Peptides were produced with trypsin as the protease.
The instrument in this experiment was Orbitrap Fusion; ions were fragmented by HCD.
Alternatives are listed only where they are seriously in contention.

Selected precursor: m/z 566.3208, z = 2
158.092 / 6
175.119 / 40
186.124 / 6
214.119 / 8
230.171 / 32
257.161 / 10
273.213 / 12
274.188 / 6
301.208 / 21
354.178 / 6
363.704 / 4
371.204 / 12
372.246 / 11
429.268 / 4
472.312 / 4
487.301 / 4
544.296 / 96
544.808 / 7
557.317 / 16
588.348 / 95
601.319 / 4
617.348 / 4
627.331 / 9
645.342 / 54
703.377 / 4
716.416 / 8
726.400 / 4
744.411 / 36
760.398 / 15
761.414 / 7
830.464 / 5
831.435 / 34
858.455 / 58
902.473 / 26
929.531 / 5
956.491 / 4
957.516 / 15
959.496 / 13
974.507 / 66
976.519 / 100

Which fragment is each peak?
m/z 175.119: y1
m/z 274.188: y2
m/z 487.301: y4
m/z 588.348: y5
m/z 703.377: y6
m/z 760.398: y7
m/z 831.435: y8
m/z 301.208: b1
m/z 372.246: b2
m/z 429.268: b3
m/z 544.296: b4
m/z 645.342: b5
m/z 744.411: b6
m/z 858.455: b7
m/z 957.516: b8
m/z 158.092: y1-NH3
m/z 257.161: y2-NH3
m/z 371.204: y3-NH3
m/z 627.331: b5-H2O
m/z 726.400: b6-H2O
m/z 273.213: a1
m/z 617.348: a5
m/z 716.416: a6
m/z 830.464: a7
m/z 929.531: a8
m/z 557.317: prec-H2O++
m/z 186.124: internal-VN-CO
m/z 214.119: internal-VN
m/z 230.171: tag ion

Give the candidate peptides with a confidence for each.
(+229.16)-AAGDTVNVR
P(correct): 99%

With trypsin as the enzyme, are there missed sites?
Zero missed sites.

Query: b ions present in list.
b1, b2, b3, b4, b5, b6, b7 and b8.